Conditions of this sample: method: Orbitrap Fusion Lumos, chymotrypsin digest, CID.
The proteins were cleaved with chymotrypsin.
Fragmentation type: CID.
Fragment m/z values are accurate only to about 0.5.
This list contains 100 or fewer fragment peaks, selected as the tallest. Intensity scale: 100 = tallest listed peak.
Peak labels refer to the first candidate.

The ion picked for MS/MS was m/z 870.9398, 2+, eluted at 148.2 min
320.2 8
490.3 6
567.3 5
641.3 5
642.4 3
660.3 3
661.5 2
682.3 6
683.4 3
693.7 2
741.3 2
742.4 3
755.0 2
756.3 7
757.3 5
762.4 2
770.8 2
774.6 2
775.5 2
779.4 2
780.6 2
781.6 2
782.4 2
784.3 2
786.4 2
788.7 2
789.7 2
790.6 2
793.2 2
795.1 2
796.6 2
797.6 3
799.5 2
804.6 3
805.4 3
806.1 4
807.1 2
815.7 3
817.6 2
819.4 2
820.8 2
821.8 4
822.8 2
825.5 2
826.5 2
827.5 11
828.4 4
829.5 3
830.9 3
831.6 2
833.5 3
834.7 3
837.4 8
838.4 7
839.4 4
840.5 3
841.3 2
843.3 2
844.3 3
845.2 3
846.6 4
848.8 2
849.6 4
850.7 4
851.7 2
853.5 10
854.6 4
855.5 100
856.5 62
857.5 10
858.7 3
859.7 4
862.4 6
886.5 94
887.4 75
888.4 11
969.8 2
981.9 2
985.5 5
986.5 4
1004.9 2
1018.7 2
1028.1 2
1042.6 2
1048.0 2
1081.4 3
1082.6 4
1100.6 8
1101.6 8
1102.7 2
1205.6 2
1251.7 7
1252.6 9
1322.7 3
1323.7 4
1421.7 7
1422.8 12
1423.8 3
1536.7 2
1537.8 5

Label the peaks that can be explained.
| m/z | ion |
|---|---|
| 320.2 | y2 |
| 490.3 | y4 |
| 641.3 | b6 |
| 660.3 | y6 |
| 756.3 | b7 |
| 757.3 | b7 iso1 |
| 827.5 | a8 |
| 837.4 | b8-H2O |
| 855.5 | b8 |
| 856.5 | b8 iso1 |
| 886.5 | y8 |
| 985.5 | y9 |
| 1082.6 | y10-H2O |
| 1100.6 | y10 |
| 1251.7 | b12 |
| 1322.7 | b13 |
| 1421.7 | b14 |
| 1536.7 | b15 |

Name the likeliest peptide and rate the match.
LIEEGVDVPEGLAVDW
Chance of being right: 99%
Alternatives: none